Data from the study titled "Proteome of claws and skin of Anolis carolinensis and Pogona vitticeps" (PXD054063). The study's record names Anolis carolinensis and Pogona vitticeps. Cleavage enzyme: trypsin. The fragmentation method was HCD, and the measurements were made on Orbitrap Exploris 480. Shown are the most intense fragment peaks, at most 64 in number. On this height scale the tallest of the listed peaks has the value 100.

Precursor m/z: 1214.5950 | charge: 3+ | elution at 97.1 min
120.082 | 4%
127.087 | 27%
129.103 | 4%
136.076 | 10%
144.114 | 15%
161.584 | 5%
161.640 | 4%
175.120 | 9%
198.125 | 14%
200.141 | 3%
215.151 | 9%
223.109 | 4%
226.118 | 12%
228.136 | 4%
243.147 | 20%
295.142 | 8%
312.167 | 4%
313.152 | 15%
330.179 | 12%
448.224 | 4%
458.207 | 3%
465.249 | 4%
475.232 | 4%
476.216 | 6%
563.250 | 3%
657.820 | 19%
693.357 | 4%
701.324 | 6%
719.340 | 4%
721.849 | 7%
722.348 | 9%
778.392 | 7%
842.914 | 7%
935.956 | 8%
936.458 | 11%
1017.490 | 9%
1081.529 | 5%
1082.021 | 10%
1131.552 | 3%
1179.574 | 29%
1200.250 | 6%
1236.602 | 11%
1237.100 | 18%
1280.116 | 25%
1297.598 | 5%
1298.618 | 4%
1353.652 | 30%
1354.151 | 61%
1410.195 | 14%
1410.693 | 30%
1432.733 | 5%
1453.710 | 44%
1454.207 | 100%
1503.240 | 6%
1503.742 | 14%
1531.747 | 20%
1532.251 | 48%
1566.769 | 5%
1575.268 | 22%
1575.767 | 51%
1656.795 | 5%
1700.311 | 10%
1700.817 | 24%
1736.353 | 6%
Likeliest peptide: K[+43.0058]ASYSGVSLFSNPVQYWEIQPSSFRC[+57.0215]IYER [strong]
PTMs: carbamylation on K1 and carbamidomethylation on C26 | Formula: C165H241N43O49S | Mass error: +6.1 ppm | Intensity explained: 88% | Bonds covered: 19 of 29 | Order taken from the database: K1-A2, S5-G6, P13-V14, P21-C26, I27-E29
Fragment assignments:
120.082	Imm-F
136.076	Imm-Y
144.114	a1
175.120	y1
200.141	int VQ-CO
215.151	a2
226.118	b2-NH3
228.136	int VQ
243.147	b2
312.167	b3-H2O
313.152	b3-NH3
330.179	b3
475.232	b4-H2O
476.216	b4-NH3
563.250	b5-NH3
657.820	y10^2+
719.340	b7-NH3
721.849	y11^2+
722.348	y11^2+ isotope
778.392	y12^2+
842.914	y13^2+
935.956	y14^2+
936.458	y14^2+ isotope
1017.490	y15^2+
1081.529	y16^2+
1082.021	y16^2+ isotope
1179.574	y18^2+
1236.602	y19^2+
1237.100	y19^2+ isotope
1280.116	y20^2+
1297.598	y10-NH3
1353.652	y21^2+
1354.151	y21^2+ isotope
1410.195	y22^2+
1410.693	y22^2+ isotope
1453.710	y23^2+
1454.207	y23^2+ isotope
1503.240	y24^2+
1503.742	y24^2+ isotope
1531.747	b26^2+
1532.251	b26^2+ isotope
1566.769	y26-NH3^2+
1575.268	y26^2+
1575.767	y26^2+ isotope
1656.795	y27^2+
1700.311	y28^2+
1700.817	y28^2+ isotope